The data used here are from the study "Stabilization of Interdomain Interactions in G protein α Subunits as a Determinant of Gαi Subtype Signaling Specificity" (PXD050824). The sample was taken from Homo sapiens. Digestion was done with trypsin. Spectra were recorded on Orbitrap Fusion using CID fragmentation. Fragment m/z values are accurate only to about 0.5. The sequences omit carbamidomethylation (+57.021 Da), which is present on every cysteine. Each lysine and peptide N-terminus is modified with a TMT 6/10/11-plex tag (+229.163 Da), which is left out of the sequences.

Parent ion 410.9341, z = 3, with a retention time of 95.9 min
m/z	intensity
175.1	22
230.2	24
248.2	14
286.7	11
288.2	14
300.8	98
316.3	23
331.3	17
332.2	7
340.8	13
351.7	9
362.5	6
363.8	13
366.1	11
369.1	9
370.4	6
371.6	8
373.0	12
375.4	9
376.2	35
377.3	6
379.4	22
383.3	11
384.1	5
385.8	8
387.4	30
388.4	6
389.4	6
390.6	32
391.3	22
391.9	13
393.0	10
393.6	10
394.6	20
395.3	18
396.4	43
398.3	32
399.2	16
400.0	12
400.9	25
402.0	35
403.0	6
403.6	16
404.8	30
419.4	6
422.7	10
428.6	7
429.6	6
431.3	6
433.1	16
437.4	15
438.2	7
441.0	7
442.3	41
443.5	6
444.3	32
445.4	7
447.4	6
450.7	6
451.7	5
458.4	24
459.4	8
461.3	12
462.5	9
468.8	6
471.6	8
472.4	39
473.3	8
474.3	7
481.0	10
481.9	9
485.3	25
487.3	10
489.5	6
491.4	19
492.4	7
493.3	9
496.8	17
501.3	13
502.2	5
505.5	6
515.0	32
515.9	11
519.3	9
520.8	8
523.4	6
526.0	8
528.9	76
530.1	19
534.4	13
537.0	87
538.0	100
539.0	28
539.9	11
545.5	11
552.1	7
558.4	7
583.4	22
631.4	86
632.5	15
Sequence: TLRPFVLR, 99%
Chemical formula: C55[13C]4H100N15[15N]O12
Theoretical neutral mass: 1229.7811 Da
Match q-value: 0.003
Precursor neutral mass: 1229.780 Da
Annotation:
175.1  y1
288.2  y2
316.3  y5++
331.3  b1
387.4  y3
388.4  y3 iso1
444.3  b2
445.4  b2 iso1
472.4  b6++
528.9  b7++
534.4  y4
631.4  y5
632.5  y5 iso1